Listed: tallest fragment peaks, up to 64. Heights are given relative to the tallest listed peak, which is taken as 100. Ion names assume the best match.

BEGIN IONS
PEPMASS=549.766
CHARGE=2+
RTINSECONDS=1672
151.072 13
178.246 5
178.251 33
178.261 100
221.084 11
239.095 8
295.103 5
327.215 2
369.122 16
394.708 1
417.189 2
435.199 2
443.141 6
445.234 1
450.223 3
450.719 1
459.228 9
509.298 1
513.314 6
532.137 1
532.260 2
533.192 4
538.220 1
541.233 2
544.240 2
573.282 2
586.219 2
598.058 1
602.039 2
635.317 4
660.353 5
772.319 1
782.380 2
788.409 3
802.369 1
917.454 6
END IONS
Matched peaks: 586.219 = y(4), 772.319 = y(6) +SV, 327.215 = b(3) +RVA, 513.314 = b(5) +SV, 660.353 = b(6) +M(+15.99), 788.409 = b(7) +Q, 394.708 = b(7)++, 917.454 = b(8) +E, 459.228 = b(8)++, 450.223 = b(8)-H2O++, 450.719 = b(8)-NH3++
Best match: RVASVM(+15.99)QEY
P(correct): 90%
Mods: oxidation on M6
Share of listed intensity explained: 15%
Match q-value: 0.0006
Organism: Homo sapiens
Order not fixed by the main ion series: R1-A3, S4-V5

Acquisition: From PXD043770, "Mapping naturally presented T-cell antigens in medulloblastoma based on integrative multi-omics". This one is from Homo sapiens. Sample conditions: material: brain tumor tissue; clinical group: medulloblastoma; extract: HLA class I immunoprecipitation (W6/32). Take into account that no protease digestion was applied to these peptides. Run on Orbitrap Fusion Lumos, fragmented with CID.